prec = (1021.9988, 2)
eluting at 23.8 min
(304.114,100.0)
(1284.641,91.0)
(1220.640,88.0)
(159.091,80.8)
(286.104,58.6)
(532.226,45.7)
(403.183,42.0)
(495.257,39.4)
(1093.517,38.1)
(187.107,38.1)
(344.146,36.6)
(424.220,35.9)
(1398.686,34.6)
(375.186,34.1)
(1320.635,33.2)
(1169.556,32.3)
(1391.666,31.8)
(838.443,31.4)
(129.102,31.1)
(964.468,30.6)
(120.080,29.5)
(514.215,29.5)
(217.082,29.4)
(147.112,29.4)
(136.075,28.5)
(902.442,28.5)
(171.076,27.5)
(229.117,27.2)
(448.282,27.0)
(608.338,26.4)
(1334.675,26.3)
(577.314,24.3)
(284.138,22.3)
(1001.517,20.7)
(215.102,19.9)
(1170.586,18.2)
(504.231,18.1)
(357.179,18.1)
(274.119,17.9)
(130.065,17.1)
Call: STDVEINPWVFM[Oxidation]IAGGYK
Posterior probability: 99%
Precursor error: +0.6 ppm
Backbone bonds with an ion: 11 of 17
Source protein: Outer membrane protein W (ompW, P17266)
Precursor neutral mass: 2041.983 Da
Matched peaks:
- 120.080: Imm-F
- 129.102: y1-H2O+
- 136.075: Imm-Y
- 147.112: y1+
- 159.091: Imm-W
- 171.076: b2-H2O+
- 187.107: internal-DV-CO
- 215.102: internal-DV
- 217.082: internal-TD
- 229.117: internal-VE
- 284.138: internal-PW
- 286.104: b3-H2O+
- 304.114: b3+
- 344.146: internal-DVE
- 357.179: internal-EIN
- 375.186: a4+
- 403.183: b4+
- 424.220: y4+
- 495.257: y5+
- 504.231: a5+
- 514.215: b5-H2O+
- 532.226: b5+
- 608.338: y6+
- 838.443: y8-CH4SO+
- 902.442: y8+
- 1001.517: y9+
- 1220.640: y11-CH4SO+
- 1284.641: y11+
- 1398.686: y12+

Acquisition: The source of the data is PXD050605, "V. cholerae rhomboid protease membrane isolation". Organism: Vibrio cholerae O1 biovar El Tor str. N16961. Sample conditions: strain: N16961; material: membrane fraction; fraction: gel band 10. Enzyme: trypsin. The instrument used was Orbitrap Fusion Lumos.